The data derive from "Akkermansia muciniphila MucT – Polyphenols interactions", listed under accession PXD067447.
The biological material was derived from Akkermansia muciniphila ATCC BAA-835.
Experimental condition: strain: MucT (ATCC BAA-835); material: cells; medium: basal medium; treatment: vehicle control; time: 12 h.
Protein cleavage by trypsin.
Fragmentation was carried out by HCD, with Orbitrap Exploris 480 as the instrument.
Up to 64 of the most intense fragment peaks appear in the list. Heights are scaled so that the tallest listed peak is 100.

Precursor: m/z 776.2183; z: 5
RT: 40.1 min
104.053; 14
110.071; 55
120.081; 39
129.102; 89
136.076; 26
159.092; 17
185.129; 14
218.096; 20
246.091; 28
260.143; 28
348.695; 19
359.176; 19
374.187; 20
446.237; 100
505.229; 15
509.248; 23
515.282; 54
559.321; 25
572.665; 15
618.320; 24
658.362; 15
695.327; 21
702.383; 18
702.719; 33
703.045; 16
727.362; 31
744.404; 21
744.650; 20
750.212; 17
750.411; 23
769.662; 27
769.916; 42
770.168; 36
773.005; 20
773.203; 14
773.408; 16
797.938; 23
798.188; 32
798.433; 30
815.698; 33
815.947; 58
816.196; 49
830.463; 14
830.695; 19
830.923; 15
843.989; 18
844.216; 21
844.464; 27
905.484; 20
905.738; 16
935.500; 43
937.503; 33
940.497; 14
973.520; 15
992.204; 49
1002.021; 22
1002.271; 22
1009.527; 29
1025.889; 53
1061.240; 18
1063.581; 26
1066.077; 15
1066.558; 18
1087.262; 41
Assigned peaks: y4 446.237 | y5 +I 559.321 | y6(2+) +H 348.695 | y16(3+) 572.665 | y25(3+) 935.500 | y27(3+) +GI 992.204 | y28(3+) +T 1025.889 | y29(3+) +L 1063.581 | y30(3+) +A 1087.262 | b2 +MK 260.143 | b3 +N 374.187 | b4 +M 505.229 | b29(3+) 1061.240 | internal NMI 359.176 | imm M 104.053 | imm H 110.071 | imm F 120.081 | imm Y 136.076
Peptide call: MKNMIALTGIGYDIHRFAEVPRPLMLGGVHIPSSR (90%)
Mods: none
Chemical formula: C173H282N50O45S3
Backbone bonds with an ion: 12 of 34
Source protein: 2-C-methyl-D-erythritol 2,4-cyclodiphosphate synthase (ispF, B2URI3)
Protein's organism: Akkermansia muciniphila
Stretches of unproven order: M1-K2, G9-I10, G11-E19, V20-V29, P32-R35